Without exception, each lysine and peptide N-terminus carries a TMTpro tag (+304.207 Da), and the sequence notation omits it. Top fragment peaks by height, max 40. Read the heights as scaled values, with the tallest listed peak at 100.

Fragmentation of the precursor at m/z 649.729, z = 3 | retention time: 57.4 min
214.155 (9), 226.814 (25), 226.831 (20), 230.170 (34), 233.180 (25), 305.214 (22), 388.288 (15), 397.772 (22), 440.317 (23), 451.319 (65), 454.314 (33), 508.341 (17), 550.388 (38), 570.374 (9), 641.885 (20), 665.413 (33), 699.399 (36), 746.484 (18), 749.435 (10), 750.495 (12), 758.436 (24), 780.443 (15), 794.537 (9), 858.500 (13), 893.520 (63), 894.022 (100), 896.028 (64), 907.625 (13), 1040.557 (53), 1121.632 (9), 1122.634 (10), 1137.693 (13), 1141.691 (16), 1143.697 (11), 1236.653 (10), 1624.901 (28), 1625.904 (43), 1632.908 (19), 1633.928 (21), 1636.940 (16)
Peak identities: y1 = 451.319, y2 = 550.388, y3 = 665.413, y4 = 780.443, y6 = 1040.557, b2 = 794.537, b2 2+ = 397.772, b3 = 907.625, b3 2+ = 454.314, b6 2+ = 641.885, b7 2+ = 699.399, cleaved tag = 305.214
Ranking: {"GKLPYDDVK": 0.99}
Chemical formula: C71[13C]21H150N14[15N]6O24
Calculated monoisotopic mass: 1946.1658 Da
Explained intensity: 35%
Bonds covered: 6 of 8
Protein match: Putative phosphoglycerol transferase (Bd1676, Q6MMF7)
Residues: 196-204
Species: Bdellovibrio bacteriovorus
Stretches of unproven order: G1-K2, P4-Y5

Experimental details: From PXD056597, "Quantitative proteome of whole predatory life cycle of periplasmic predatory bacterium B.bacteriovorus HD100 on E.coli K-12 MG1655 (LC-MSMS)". This sample is of Bdellovibrio bacteriovorus HD100 origin. The sample: strain: HD100 and K-12 MG1655; material: cell pellet; genotype: wild type; medium: Ca/HEPES buffer. Cleavage enzyme: trypsin. For these measurements the instrument was Orbitrap Fusion Lumos.